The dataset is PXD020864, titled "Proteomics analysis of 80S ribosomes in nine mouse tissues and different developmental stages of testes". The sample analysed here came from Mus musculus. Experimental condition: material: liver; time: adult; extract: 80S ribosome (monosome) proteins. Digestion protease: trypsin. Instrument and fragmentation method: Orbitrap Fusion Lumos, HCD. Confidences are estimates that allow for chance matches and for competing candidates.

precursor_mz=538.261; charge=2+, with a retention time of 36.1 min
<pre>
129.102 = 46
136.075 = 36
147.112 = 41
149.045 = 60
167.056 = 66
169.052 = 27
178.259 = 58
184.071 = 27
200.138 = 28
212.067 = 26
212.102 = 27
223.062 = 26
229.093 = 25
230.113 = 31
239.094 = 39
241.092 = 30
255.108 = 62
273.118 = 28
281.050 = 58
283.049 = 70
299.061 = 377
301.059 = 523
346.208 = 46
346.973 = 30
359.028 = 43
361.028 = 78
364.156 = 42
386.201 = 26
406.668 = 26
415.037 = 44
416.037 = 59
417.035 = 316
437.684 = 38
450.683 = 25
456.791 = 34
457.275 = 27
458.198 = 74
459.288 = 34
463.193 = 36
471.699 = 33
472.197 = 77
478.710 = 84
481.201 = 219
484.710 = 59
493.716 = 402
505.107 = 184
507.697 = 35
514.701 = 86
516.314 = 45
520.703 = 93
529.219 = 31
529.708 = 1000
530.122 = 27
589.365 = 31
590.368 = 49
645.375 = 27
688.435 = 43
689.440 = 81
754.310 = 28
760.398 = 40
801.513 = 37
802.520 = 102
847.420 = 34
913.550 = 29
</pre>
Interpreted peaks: 147.11: y1; 346.21: y3; 459.29: y4; 645.38: y5; 760.40: y6; 847.42: y7; 229.09: b2; 129.10: y1-H2O; 200.14: y2-H2O; 212.07: b2-NH3
Top candidate: NNSDWLQAK
Confidence: very likely
Molecular formula: C46H70N14O16
Explained intensity: 6%
Protein: NAD-capped RNA hydrolase NUDT12 (Nudt12, Q9DCN1)
Measured neutral mass: 1074.507 Da
Residues whose order the peaks leave open: Q7-A8